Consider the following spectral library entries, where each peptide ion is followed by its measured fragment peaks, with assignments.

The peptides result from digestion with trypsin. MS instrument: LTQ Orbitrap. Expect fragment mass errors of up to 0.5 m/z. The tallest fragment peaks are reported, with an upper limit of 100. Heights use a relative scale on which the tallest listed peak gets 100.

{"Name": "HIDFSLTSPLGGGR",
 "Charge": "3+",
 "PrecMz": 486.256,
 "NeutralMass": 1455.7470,
 "mz": [219.12,245.10,250.99,260.17,278.80,288.42,289.33,322.51,346.14,349.56,355.33,360.27,361.24,371.61,372.95,383.31,384.67,398.91,407.75,412.95,423.42,425.87,429.48,433.57,440.12,441.19,442.30,443.29,444.71,445.61,451.35,453.98,455.90,458.38,459.40,462.97,464.65,465.73,466.80,468.05,469.07,470.92,472.18,474.37,475.28,476.74,477.52,478.42,479.69,480.35,481.10,482.02,499.83,504.65,517.58,524.30,527.65,552.20,556.28,557.01,559.53,563.16,567.48,568.33,581.47,584.93,587.13,588.36,590.81,595.98,598.14,600.55,604.90,605.78,607.13,614.62,622.41,632.46,636.19,643.26,656.62,659.53,672.11,713.50,725.35,727.62,743.49,744.58,752.43,753.48,757.80,759.42,772.53,800.52,801.56,802.57,814.56,824.40,873.72,901.36],
 "rel": [4,4,3,4,15,3,3,8,14,3,7,3,4,3,7,5,5,3,11,14,4,5,10,6,5,3,48,3,6,4,27,8,4,6,3,9,4,23,4,12,11,6,8,85,4,33,56,7,34,100,32,3,4,3,4,3,7,3,57,3,7,3,3,3,3,9,4,8,3,3,4,5,12,8,4,4,3,3,3,8,3,3,3,9,3,11,4,8,10,4,3,3,3,3,3,5,7,4,3,12],
 "ann": ["","","","","y6++","","","y7++","y4","","","","","","","","","","b7++","","","","y9++","","","","b8-H2O++ or y5-NH3","","","","b8++","","","","","","","","","","","","","","","","","","","p-H2O+++","","","","","","","","","y6","","","","","","","b11++","","","","","","","","","","","","","","y7","","","","b6","","","","","","","","","","","","","","","","b8"]}
Chance of being right: 99%

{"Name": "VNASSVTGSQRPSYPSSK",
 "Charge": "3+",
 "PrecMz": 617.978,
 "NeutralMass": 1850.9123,
 "mz": [214.10,281.51,285.29,288.34,315.57,329.86,357.54,372.18,381.55,401.18,415.38,425.41,436.08,441.31,461.48,465.57,472.07,474.58,480.22,484.97,487.74,494.78,504.20,505.25,516.40,523.12,523.98,525.10,535.57,541.39,543.51,544.45,545.71,546.38,554.01,558.45,567.74,569.00,570.46,572.59,573.61,575.82,576.55,578.98,582.51,584.99,586.15,587.14,588.12,589.46,592.65,593.88,594.53,595.55,596.75,597.56,599.27,600.25,601.28,602.15,602.77,604.71,606.35,608.27,609.16,609.95,610.74,612.06,648.00,662.18,692.65,696.58,697.58,718.59,726.46,741.04,741.65,765.52,766.33,775.33,784.61,786.93,801.90,811.46,812.62,819.92,820.55,821.46,876.97,905.72,919.54,932.62,933.68,943.63,950.59,951.63,992.52,1060.77,1061.73,1445.25],
 "rel": [10,3,6,3,3,3,3,3,5,4,3,4,5,4,3,3,3,4,3,3,3,3,4,3,3,4,5,3,4,13,5,7,7,3,15,6,3,12,4,8,3,3,13,3,6,7,12,3,6,3,3,3,11,7,13,23,22,31,19,3,3,3,37,18,64,6,5,61,28,4,6,3,30,2,2,32,3,4,4,3,52,3,5,3,3,100,9,3,22,2,3,3,6,2,16,3,3,4,7,4],
 "ann": ["b2","","b3","","","","","b4","","","","","","","","","","","","","","","","","","","","","","","","b11++","","","","","","y10++","","","","","","","","","","","","","","","","","","y11++","","","","","","","","","","","","p-H2O+++","y12++","","","","y13++","","","y14++","","y7","","","y15++","","","","","y16++","","","y17++","","","","","","","","","","",""]}
Chance of being right: 99%

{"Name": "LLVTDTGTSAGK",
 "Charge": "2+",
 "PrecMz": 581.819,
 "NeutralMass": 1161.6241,
 "mz": [199.20,201.13,220.13,227.18,237.15,281.13,305.30,326.35,362.51,369.58,418.19,421.71,427.12,457.42,459.00,460.05,467.33,468.76,472.51,473.77,474.40,481.49,484.26,488.87,500.45,502.39,505.50,507.01,509.27,509.95,515.75,517.04,520.55,524.24,525.06,528.82,532.93,535.97,536.98,538.08,539.56,540.65,541.61,542.33,544.64,545.45,546.35,549.15,550.11,550.77,553.60,554.57,555.56,557.24,558.36,559.41,560.50,563.32,564.14,565.04,566.20,568.99,570.37,572.28,573.21,574.03,575.15,576.37,594.56,604.17,621.45,625.25,632.62,643.34,663.37,734.51,735.52,736.47,745.65,746.46,783.58,800.92,813.64,819.60,837.47,838.47,870.75,900.48,901.50,920.10,927.44,933.57,934.59,935.91,936.54,937.69,941.49,947.52,989.16,1017.53],
 "rel": [3,2,2,7,8,2,2,5,4,2,5,4,3,3,3,2,3,7,2,3,5,2,2,3,4,3,3,2,19,13,13,2,7,5,4,3,11,2,3,6,6,6,3,4,3,2,2,6,9,4,3,2,2,4,9,3,2,8,20,17,3,2,8,76,100,4,9,5,6,3,7,2,2,2,8,6,3,10,2,2,2,2,5,3,29,3,5,2,2,2,31,2,2,2,38,7,2,2,2,3],
 "ann": ["a2","","","b2","","","","b3","","","","","","","","","","","","","","","","","","y6-H2O","","","","","","","","","","","","","","","","","","b5","","","","","","","","","","","","","","","","","","","","","p-H2O++","","","","","","y7","","","","","","","y8","","","","","","","y9","y9 isotope","","","","","","","","","y10","y10 isotope","b10-H2O","","",""]}
Chance of being right: 99%

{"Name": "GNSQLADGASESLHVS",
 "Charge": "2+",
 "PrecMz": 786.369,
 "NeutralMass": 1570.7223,
 "mz": [313.28,325.19,342.29,350.35,403.13,420.31,425.53,437.43,441.04,465.37,482.27,483.51,500.28,508.20,509.33,512.60,520.28,526.40,535.62,537.36,538.40,542.31,553.68,554.51,571.51,572.49,603.56,604.45,612.43,621.42,622.41,639.41,640.47,653.44,657.74,667.27,668.58,669.37,670.84,671.61,672.52,675.42,684.42,686.32,692.80,700.99,709.58,716.54,720.22,721.95,725.09,734.07,735.34,740.50,741.62,749.54,750.54,754.56,756.57,758.35,759.31,759.97,763.82,764.60,766.32,767.57,768.55,769.38,773.73,774.34,777.28,777.98,778.78,780.28,795.46,797.47,814.43,829.64,886.44,887.39,901.25,994.40,1001.58,1002.60,1012.50,1013.40,1030.52,1072.56,1073.54,1074.97,1099.55,1117.55,1118.43,1144.64,1185.42,1186.77,1194.62,1212.65,1230.70,1231.78],
 "rel": [3,5,18,4,4,4,5,6,6,4,3,4,7,8,10,4,8,8,3,8,13,32,12,8,66,5,5,4,4,13,4,9,9,5,10,6,6,13,11,17,14,4,18,17,5,15,7,11,13,4,23,70,4,4,12,8,6,5,5,41,15,3,11,6,5,87,52,11,4,4,100,47,5,4,8,7,19,6,43,9,5,4,30,10,10,9,26,34,13,3,4,5,6,3,19,3,6,6,11,5],
 "ann": ["","","y3","","","","","","","","b5-H2O","","b5","","","","","","","","","y5","","","b6","b6 isotope","","","","","","","","y6-H2O","","","","b7-NH3","","y6","","","b14++","b7","","y14++","","","","","","b15++","","y7-H2O","","","","","","y7","y7 isotope","","","","","","","","","","p-H2O++","","","","","b9-NH3","b9","","y9","y9 isotope","","","y10","y10 isotope","b11-H2O","","b11","y11","y11 isotope","","b12-H2O","b12","","","y12","","","b13-H2O","b13","b13 isotope"]}
Chance of being right: 99%